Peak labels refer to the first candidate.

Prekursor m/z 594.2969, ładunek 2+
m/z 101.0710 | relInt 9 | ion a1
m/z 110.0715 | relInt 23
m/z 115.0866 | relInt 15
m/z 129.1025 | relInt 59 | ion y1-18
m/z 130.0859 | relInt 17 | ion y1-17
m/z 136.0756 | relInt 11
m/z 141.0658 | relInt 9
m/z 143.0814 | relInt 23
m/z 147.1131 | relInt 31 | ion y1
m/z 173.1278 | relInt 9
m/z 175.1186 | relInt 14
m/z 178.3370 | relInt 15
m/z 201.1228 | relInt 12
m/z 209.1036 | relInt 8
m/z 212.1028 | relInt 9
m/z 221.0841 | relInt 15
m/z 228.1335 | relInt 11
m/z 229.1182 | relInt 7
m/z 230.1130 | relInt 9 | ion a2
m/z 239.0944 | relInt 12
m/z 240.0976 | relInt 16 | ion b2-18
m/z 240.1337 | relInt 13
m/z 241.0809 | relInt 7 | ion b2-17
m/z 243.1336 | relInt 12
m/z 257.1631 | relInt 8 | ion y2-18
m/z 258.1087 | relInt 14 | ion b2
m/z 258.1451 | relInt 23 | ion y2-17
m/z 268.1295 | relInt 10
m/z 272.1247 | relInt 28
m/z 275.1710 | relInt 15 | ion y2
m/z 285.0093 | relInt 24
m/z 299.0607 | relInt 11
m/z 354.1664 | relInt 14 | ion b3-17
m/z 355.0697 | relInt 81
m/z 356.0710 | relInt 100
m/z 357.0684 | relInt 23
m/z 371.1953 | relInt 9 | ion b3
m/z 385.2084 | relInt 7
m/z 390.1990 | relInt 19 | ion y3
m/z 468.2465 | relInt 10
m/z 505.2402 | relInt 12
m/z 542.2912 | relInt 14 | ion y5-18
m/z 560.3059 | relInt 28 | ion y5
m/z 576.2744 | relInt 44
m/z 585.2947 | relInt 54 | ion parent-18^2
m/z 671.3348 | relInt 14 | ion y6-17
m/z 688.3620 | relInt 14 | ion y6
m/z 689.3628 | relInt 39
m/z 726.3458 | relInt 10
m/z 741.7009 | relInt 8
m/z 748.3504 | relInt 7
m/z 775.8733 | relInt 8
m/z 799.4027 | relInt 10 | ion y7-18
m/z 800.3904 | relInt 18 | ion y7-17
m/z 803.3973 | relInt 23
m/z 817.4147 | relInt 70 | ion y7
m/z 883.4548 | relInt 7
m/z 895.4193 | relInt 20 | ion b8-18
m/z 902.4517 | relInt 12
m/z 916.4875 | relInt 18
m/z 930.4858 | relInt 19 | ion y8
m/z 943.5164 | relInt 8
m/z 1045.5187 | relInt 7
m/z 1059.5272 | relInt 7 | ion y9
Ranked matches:
- QELEQGIDQK	high
Chemical formula: C49H82N14O20 | Calculated mass: 1186.5830 Da | Precursor error: -3.1 ppm | Share of listed intensity explained: 42% | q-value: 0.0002 | From protein: GGDEF family protein (VC_A0080, Q9KN85) | Measured neutral mass: 1186.579 Da | Order not fixed by the main ion series: G6-I7

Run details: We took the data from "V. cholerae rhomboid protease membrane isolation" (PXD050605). The sample derives from Vibrio cholerae O1 biovar El Tor str. N16961. Recorded for this sample: strain: N16961; material: membrane fraction; fraction: gel band 10. The digesting enzyme was trypsin. The data come from Orbitrap Fusion Lumos.